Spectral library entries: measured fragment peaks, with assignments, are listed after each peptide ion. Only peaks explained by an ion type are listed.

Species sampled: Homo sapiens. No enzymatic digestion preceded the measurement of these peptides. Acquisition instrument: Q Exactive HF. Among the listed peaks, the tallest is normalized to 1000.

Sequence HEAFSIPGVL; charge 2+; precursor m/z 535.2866
84.045  84 immonium E-18; 86.097  1000 immonium L/I; 102.055  43 immonium E; 110.071  253 immonium H; 120.080  191 immonium F; 132.101  168 y1; 231.170  44 y2; 254.149  219 internal-PGV; 267.107  163 b2; 320.134  60 b3-18
338.145  79 b3; 385.243  155 y4; 485.211  62 b4; 554.232  130 b5-18; 572.242  99 b5; 657.331  54 a6; 667.316  149 b6-18; 685.328  118 b6; 821.387  37 b8-18; 839.395  59 b8
Est. probability: 99%

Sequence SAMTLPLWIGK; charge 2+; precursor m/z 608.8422
84.081  755 immonium K-17; 86.097  1000 immonium L/I; 104.053  446 immonium M; 129.102  731 y1-18; 130.086  54 y1-17; 131.081  232 a2; 147.112  48 y1; 159.076  186 b2; 159.091  131 immonium W; 186.124  62 y2-18
187.107  41 y2-17; 204.133  109 y2; 317.216  79 y3; 357.219  41 y6(2+); 373.154  96 b4-18; 397.223  226 internal-PLW; 503.296  117 y4; 510.306  110 internal-LPLW; 713.431  256 y6; 826.509  40 y7
Est. probability: 99%